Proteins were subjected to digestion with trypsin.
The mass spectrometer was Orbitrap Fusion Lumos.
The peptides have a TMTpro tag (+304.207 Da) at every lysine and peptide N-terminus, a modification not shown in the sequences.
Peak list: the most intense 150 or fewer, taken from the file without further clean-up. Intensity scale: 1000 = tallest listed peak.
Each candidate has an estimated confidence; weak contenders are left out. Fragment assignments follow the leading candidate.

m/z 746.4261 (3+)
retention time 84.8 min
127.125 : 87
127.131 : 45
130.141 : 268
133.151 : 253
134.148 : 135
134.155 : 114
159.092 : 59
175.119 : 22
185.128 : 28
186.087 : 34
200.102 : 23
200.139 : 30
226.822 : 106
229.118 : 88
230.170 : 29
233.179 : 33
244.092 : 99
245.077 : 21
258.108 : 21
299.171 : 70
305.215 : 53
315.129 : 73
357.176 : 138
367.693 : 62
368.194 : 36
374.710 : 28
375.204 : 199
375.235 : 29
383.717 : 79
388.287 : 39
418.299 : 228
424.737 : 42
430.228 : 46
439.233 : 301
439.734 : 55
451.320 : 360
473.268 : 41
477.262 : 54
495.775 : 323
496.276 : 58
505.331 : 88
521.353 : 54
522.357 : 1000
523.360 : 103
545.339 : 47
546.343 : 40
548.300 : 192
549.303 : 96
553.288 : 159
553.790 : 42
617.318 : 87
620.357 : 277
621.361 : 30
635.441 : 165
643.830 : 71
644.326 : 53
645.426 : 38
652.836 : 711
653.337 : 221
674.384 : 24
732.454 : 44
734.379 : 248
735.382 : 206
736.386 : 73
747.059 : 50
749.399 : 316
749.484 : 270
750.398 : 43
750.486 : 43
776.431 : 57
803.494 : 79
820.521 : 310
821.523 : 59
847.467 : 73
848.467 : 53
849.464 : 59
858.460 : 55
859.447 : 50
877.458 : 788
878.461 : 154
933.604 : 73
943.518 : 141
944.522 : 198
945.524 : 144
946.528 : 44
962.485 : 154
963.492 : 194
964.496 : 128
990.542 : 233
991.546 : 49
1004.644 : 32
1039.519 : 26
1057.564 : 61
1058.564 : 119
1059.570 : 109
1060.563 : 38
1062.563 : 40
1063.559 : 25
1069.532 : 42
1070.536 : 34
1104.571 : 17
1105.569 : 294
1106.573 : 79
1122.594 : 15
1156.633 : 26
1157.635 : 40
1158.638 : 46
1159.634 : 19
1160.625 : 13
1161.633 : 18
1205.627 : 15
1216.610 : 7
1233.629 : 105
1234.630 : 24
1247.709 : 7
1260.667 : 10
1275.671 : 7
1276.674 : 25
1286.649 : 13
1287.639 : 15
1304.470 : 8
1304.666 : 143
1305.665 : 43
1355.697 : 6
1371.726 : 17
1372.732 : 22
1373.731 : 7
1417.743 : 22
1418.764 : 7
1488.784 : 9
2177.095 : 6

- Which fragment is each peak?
  y1 = 451.32 | y2 = 522.36 | y3 = 635.44 | y4 = 749.48 | y5 = 820.52 | y6 = 933.60 | y7 = 1004.64 | b1 = 418.30 | b2 = 505.33 | b3 = 620.36 | b4 = 749.40 | b5 = 877.46 | b6 = 990.54 | b7 = 1105.57 | b8 = 1233.63 | b9 = 1304.67 | b10 = 1417.74 | b11 = 1488.78 | y4-NH3 = 732.45 | y5-NH3 = 803.49 | y13-NH3^2 = 858.46 | b5-H2O = 859.45 | b8-NH3 = 1216.61 | b9-H2O = 1286.65 | b9-NH3 = 1287.64 | a5 = 849.46 | a8 = 1205.63 | a9 = 1276.67 | internal AI = 185.13 | internal AN = 186.09 | internal QA = 200.10 | internal LD = 229.12 | internal DQ = 244.09 | internal DE = 245.08 | internal EQ = 258.11 | internal IAN = 299.17 | internal DQA = 315.13 | internal QLD = 357.18 | cleaved tag = 305.22 | reporter = 127.13 | reporter = 127.13 | reporter = 130.14 | reporter = 133.15 | reporter = 134.15 | reporter = 134.16 | y2+i = 523.36 | b3+i = 621.36 | b4+i = 750.40 | y4+i = 750.49 | y5+i = 821.52 | b5+i = 878.46 | b6+i = 991.55 | b7+i = 1106.57 | b8+i = 1234.63 | b9+i = 1305.67

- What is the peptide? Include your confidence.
  ISDEQLDQAIANIAK
Confidence in the match: 99%

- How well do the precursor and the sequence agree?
  We calculate m/z 746.4259, so the error is +0.2 ppm.